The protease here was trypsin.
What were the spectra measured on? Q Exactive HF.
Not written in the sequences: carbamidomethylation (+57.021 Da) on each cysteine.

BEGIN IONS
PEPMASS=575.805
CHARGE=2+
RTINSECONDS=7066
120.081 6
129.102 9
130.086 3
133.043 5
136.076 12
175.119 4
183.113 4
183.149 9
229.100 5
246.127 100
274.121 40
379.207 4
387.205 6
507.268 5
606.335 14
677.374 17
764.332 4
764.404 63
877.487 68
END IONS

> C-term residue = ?
R (arginine).

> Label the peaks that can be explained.
120.08 = immonium F | 133.04 = a1 | 175.12 = y1 | 246.13 = a2 | 274.12 = b2 | 379.21 = y3 | 387.21 = b3 | 507.27 = y4 | 606.34 = y5 | 677.37 = y6 | 764.40 = y7 | 877.49 = y8

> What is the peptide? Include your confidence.
  CLLSAVQFGR: 99%

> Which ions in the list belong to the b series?
b2 and b3.

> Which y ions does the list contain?
y1, y3, y4, y5, y6, y7 and y8.

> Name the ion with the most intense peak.
The ion observed at m/z 246.127 is a2. It represents the first 2 residues (CL), charge 1+, minus CO.